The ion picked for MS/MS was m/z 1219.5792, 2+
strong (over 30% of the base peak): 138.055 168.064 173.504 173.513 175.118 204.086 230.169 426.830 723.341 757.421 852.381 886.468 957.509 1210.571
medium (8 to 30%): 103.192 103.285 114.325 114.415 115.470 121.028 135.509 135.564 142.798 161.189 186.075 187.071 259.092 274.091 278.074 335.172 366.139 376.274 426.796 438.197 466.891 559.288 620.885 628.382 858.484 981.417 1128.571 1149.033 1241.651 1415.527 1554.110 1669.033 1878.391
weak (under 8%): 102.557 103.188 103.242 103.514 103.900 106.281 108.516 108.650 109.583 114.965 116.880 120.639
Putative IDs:
1. (+42.01)-VEK(+229.16)EEAGGGISEEEAAQYDR (confidence 99%)
Modified residues: acetylation on the N-terminus and a TMT 6/10/11-plex tag on K3; Monoisotopic mass: 2437.1448 Da; Mass error: -0.4 ppm; Bond coverage: 11 of 19; Protein's organism: Homo sapiens; Measured neutral mass: 2437.144 Da
Identified fragments: 175.118 -> y1; 230.169 -> cleaved tag; 628.382 -> b3; 723.341 -> y6; 757.421 -> b4; 852.381 -> y7; 886.468 -> b5; 957.509 -> b6; 981.417 -> y8; 1128.571 -> b9; 1149.033 -> y19^2; 1210.571 -> parent-H2O^2; 1241.651 -> b10

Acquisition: The sample is from Homo sapiens. Conditions of this sample: material: pituitary tumour tissue; clinical group: non-functioning pituitary tumour; extract: TiO2 phosphopeptide enrichment; tmt channels: non-invasive/non-recurrent (126), invasive (127, 129), recurrent (130); fraction: bRPLC fraction 12. Proteins were subjected to digestion with trypsin. Precursors were fragmented using HCD; instrument: LTQ Orbitrap.